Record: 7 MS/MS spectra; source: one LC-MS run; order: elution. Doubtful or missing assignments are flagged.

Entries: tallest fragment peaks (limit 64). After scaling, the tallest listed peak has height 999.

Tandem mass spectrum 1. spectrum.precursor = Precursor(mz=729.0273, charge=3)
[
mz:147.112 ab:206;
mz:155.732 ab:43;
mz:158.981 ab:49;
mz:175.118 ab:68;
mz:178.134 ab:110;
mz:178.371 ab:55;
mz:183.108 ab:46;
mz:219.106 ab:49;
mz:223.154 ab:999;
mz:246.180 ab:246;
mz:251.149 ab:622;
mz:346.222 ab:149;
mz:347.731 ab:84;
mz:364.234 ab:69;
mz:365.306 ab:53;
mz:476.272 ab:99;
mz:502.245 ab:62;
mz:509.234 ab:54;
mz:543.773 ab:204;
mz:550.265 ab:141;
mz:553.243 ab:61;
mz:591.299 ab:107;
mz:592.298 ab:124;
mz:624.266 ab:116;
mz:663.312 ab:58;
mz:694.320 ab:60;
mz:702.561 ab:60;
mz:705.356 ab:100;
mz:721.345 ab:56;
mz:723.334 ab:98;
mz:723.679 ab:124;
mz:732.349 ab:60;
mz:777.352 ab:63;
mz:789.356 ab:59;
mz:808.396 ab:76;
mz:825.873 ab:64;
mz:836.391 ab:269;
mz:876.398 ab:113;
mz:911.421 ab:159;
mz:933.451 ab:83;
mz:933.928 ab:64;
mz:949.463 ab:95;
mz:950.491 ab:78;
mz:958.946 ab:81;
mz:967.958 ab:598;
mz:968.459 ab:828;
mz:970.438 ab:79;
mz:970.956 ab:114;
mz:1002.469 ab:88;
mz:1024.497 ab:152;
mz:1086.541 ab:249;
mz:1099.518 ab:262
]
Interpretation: HILATNH[+57.0215]QNPPQADDTEVK
Certainty: moderate, 65%
Fragment assignments: 147.112 [y1]; 223.154 [a2]; 246.180 [y2]; 251.149 [b2]; 346.222 [b3-H2O]; 364.234 [b3]; 476.272 [y4]; 509.234 [internal PPQAD]; 543.773 [b9++]; 550.265 [y10++]; 591.299 [y5]; 592.298 [b10++]; 777.352 [y7]; 911.421 [y16++]; 958.946 [y17-H2O++]; 967.958 [y17++]; 968.459 [y17++ iso1]; 970.438 [b17++]; 1002.469 [y9]; 1024.497 [y18++]; 1086.541 [b9]; 1099.518 [y10]

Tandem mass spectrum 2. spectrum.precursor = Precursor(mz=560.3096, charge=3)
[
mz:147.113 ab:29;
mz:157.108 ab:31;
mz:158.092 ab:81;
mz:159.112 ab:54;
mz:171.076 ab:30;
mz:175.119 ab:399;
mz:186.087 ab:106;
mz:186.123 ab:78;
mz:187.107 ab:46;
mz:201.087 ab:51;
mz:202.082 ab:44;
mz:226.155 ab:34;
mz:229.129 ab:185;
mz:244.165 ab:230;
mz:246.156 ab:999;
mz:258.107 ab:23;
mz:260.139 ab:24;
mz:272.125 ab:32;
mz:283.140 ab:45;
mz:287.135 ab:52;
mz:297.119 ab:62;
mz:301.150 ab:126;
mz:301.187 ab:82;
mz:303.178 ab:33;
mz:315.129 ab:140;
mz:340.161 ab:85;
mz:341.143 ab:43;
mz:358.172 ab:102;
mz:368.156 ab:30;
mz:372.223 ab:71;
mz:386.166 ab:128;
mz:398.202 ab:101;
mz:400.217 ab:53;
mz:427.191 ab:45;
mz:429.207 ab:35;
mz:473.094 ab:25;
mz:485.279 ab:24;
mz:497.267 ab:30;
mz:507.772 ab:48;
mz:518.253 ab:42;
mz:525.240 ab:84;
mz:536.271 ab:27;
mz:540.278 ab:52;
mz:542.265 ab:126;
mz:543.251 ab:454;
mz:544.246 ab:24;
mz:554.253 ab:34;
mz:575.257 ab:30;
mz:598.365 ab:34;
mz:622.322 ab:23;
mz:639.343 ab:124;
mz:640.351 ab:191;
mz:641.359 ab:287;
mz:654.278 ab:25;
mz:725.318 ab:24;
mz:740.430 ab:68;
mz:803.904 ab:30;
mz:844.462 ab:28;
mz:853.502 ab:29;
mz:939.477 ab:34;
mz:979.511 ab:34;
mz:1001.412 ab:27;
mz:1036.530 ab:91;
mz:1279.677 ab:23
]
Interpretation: VSNVPSNQLVPKD[+57.0215]PK
Certainty: moderate, 65%
Other possibilities: VSNVPSNQLVPK[+57.0215]DPK (very weak, 10%)
Positional isomers that this scan does not fully resolve.
Fragment assignments under the best match: 147.113 [y1]; 159.112 [a2]; 187.107 [b2]; 226.155 [y2-H2O]; 244.165 [y2]; 283.140 [b3-H2O]; 301.150 [b3]; 372.223 [a4]; 398.202 [y3-H2O]; 400.217 [b4]; 427.191 [internal PSNQ]; 497.267 [b5]; 540.278 [internal PSNQL]; 639.343 [internal PSNQLV]; 640.351 [y11++]; 641.359 [y5]; 740.430 [y6]; 853.502 [y7]; 939.477 [b9]; 1279.677 [y11]

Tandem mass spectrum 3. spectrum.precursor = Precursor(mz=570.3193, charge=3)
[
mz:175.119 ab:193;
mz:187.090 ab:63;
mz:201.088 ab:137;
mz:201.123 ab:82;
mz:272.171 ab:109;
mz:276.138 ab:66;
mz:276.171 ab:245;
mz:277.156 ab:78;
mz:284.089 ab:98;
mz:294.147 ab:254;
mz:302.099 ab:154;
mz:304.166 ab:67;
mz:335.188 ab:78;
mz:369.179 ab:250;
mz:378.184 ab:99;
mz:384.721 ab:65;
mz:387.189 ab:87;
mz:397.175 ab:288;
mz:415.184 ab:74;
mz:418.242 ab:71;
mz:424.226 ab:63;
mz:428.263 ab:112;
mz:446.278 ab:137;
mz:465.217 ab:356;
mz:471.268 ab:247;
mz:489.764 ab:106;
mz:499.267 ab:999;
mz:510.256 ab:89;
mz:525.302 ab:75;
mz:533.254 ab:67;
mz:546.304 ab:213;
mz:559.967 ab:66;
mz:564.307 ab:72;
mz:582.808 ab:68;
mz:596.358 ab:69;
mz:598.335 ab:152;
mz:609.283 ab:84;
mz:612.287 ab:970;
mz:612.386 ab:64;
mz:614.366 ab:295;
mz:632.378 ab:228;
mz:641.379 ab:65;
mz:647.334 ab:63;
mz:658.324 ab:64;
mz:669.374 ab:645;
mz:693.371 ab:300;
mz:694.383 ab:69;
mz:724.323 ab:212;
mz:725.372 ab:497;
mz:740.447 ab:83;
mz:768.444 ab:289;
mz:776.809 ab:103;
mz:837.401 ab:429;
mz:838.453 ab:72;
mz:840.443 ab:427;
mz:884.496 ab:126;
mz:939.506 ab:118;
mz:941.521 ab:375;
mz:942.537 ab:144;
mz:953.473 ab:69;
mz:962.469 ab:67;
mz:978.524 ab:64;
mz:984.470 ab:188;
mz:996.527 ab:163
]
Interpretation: RVNEVAVGGGGVS[-18.0106]VAVTR
Certainty: moderate, 80%
Fragment assignments: 175.119 [y1]; 276.171 [y2]; 335.188 [b6++]; 384.721 [b7++]; 428.263 [y4-H2O]; 446.278 [y4]; 471.268 [y11++]; 489.764 [b11-H2O++]; 499.267 [b4]; 564.307 [parent-H2O+++]; 582.808 [b13++]; 596.358 [y6-H2O]; 598.335 [b5]; 614.366 [y6]; 641.379 [a6]; 669.374 [b6]; 740.447 [a7]; 768.444 [b7]; 884.496 [y10]; 939.506 [b10]; 941.521 [y11]; 978.524 [b11-H2O]; 996.527 [b11]

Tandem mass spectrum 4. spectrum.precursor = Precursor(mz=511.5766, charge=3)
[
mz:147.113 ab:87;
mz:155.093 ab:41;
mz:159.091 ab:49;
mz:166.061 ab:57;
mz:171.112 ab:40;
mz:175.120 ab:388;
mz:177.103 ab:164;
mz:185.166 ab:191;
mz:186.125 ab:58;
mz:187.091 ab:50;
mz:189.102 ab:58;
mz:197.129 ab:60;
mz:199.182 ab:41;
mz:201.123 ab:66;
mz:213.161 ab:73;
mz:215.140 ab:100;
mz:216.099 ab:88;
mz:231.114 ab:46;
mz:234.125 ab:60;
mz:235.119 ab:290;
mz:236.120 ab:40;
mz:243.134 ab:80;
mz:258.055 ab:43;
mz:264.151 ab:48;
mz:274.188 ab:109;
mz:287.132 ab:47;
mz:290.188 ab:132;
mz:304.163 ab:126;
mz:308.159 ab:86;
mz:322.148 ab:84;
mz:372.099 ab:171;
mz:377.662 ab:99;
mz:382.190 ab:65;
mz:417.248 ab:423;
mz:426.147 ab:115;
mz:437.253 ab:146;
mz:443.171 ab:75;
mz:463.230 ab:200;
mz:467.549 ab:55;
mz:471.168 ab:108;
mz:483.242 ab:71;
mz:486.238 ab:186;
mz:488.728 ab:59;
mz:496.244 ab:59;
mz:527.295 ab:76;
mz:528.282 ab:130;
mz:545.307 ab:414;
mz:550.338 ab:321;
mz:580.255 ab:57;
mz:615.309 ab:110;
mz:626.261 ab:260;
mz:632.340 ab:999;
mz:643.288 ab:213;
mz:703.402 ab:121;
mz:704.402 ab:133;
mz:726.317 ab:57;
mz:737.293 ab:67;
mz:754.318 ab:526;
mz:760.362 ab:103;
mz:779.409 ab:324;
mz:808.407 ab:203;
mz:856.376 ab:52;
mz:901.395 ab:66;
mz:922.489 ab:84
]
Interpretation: PHFEDQFSQLER
Certainty: very strong, 99%
Mods: none; Explained intensity: 54%; Bond coverage: 9 of 11
Fragment assignments: 175.120 [y1]; 215.140 [internal LE-CO]; 216.099 [internal SQ]; 235.119 [b2]; 236.120 [b2 iso1]; 243.134 [internal LE]; 264.151 [y4-H2O++]; 304.163 [y2]; 308.159 [y5-NH3++]; 377.662 [b6++]; 382.190 [b3]; 417.248 [y3]; 527.295 [y4-H2O]; 528.282 [y4-NH3]; 545.307 [y4]; 615.309 [y5-NH3]; 626.261 [b5]; 632.340 [y5]; 737.293 [b6-NH3]; 754.318 [b6]; 779.409 [y6]; 901.395 [b7]

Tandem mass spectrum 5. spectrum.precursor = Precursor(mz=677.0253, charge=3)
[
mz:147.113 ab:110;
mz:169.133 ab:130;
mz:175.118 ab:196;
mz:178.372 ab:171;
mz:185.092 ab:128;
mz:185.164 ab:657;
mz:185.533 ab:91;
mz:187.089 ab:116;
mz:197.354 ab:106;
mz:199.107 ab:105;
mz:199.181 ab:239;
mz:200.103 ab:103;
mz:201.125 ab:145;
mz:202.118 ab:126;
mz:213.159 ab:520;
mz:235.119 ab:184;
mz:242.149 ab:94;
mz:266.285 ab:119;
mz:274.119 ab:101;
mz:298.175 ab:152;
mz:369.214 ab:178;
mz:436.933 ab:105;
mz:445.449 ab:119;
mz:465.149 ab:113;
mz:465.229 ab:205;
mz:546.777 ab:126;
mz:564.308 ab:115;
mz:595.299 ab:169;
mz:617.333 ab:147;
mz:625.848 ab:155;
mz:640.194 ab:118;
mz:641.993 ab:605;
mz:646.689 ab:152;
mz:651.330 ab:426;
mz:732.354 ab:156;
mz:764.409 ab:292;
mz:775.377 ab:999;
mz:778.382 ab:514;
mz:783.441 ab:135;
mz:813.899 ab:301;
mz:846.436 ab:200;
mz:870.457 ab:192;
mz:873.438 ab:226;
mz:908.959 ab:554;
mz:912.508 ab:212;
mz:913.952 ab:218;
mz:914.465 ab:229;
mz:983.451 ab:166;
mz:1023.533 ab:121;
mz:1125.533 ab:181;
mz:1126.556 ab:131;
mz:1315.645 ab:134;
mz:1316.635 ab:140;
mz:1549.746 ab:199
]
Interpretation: IVAPVPHDSYSVLSVSSSGK
Certainty: strong, 90%
Mods: none; Explained intensity: 37%; Bond coverage: 8 of 19; Termini: one end was not made by the enzyme
Fragment assignments: 147.113 [y1]; 185.164 [a2]; 213.159 [b2]; 465.229 [y5]; 651.330 [y7]; 764.409 [y8]; 775.377 [y15++]; 873.438 [y17++]; 908.959 [y18++]; 1315.645 [y13]; 1549.746 [y15]

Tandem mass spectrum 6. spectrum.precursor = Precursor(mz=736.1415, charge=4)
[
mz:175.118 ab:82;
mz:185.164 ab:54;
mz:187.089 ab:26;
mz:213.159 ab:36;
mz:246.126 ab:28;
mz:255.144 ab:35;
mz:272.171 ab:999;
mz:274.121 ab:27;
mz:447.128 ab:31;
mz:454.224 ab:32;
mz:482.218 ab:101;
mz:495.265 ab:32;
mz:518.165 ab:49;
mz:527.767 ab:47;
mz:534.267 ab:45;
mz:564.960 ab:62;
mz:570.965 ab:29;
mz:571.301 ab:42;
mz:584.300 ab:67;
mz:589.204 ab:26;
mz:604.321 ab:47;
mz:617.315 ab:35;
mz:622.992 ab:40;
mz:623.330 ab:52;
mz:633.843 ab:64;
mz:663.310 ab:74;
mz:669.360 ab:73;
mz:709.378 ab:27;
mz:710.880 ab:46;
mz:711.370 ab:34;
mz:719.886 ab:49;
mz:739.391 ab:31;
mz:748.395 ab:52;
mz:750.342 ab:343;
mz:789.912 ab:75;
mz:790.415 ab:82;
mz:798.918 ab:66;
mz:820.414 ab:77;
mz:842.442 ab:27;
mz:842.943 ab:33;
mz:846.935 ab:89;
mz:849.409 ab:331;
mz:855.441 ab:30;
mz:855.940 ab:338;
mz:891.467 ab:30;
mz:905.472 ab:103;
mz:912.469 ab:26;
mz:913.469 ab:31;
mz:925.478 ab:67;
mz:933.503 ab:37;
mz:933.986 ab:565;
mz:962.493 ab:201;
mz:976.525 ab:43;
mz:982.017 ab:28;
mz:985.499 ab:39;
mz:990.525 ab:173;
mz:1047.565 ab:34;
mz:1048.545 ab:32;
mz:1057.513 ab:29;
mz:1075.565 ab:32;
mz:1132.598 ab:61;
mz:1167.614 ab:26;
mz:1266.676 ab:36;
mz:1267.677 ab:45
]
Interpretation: [+43.0058]-MVAHPLQPHLVATGTNVGIIVSEFDPR
Certainty: moderate, 70%
Fragment assignments: 175.118 [y1]; 185.164 [internal LV-CO]; 213.159 [internal LV]; 246.126 [a2]; 255.144 [y2-NH3]; 272.171 [y2]; 274.121 [b2]; 454.224 [a4]; 482.218 [b4]; 527.767 [b9++]; 534.267 [y4]; 570.965 [b16+++]; 571.301 [b16+++ iso1]; 622.992 [b18+++]; 623.330 [b18+++ iso1]; 633.843 [b11++]; 663.310 [y5]; 669.360 [b12++]; 710.880 [b13-H2O++]; 711.370 [b13-NH3++]; 719.886 [b13++]; 739.391 [b14-H2O++]; 748.395 [b14++]; 750.342 [y6]; 789.912 [b15-H2O++]; 790.415 [b15-H2O++ iso1]; 798.918 [b15++]; 820.414 [b7]; 846.935 [b16-H2O++]; 849.409 [y7]; 855.940 [b16++]; 905.472 [b17++]; 925.478 [b18-NH3++]; 933.986 [b18++]; 962.493 [y8]; 982.017 [b19-NH3++]; 990.525 [b19++]; 1132.598 [y10]; 1167.614 [b10]; 1266.676 [b11]; 1267.677 [b11 iso1]

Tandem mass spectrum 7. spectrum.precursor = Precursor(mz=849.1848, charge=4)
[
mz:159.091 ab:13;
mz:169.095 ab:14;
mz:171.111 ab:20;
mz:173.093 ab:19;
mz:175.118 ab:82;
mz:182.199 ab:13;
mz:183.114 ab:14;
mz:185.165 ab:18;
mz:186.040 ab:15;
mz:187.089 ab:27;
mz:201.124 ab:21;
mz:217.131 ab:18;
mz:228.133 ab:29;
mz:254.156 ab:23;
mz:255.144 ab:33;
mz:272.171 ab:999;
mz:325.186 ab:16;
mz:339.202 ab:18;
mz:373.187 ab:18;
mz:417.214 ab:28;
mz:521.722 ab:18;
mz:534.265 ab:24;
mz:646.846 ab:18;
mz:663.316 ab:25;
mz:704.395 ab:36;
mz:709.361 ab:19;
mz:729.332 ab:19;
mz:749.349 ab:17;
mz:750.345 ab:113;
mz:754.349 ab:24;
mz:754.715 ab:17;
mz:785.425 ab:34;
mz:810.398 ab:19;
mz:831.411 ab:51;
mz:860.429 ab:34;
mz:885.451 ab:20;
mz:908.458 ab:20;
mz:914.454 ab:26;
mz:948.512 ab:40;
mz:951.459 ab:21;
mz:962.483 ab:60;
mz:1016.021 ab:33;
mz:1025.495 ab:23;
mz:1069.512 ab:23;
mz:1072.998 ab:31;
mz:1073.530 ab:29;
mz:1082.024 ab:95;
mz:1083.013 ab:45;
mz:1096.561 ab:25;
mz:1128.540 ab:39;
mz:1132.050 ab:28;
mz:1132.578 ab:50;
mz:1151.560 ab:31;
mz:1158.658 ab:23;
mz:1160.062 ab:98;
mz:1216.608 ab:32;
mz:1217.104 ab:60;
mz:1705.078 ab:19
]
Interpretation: [+57.0215]-VYC[+57.0215]M[+15.9949]VAHPLQPHLVATGTNVGIIVSEFDPR
Certainty: very weak, 15%
Other possibilities: VYC[+57.0215]M[+15.9949]VAH[+57.0215]PLQPHLVATGTNVGIIVSEFDPR (very weak, 10%); VYC[+57.0215]M[+15.9949]VAHPLQPH[+57.0215]LVATGTNVGIIVSEFDPR (very weak, 10%)
Positional isomers that this scan does not fully resolve.
Fragment assignments under the best match: 171.111 [internal VA]; 173.093 [internal AT]; 175.118 [y1]; 255.144 [y2-NH3]; 272.171 [y2]; 339.202 [internal PLQ]; 534.265 [y4]; 663.316 [y5]; 750.345 [y6]; 754.715 [b20+++]; 810.398 [b13++]; 831.411 [y7-H2O]; 962.483 [y8]; 1073.530 [b19-NH3++]; 1082.024 [b19++]; 1132.578 [y10]; 1151.560 [b21-NH3++]; 1160.062 [b21++]; 1216.608 [b22++]; 1217.104 [b22++ iso1]

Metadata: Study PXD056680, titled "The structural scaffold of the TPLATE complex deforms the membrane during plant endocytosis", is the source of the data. The material is from Arabidopsis thaliana. The study determines the structure and flexibility of the plant TPLATE endocytic complex by integrative structural approaches including crosslinking mass spectrometry. Purified TPLATE complex crosslinked with DSSO in solution, reduced, alkylated, Trypsin/LysC digested; nanoLC on 50 cm μPAC C18 column, Orbitrap Fusion Lumos data-dependent acquisition with stepped HCD. Proteolysis was carried out with trypsin.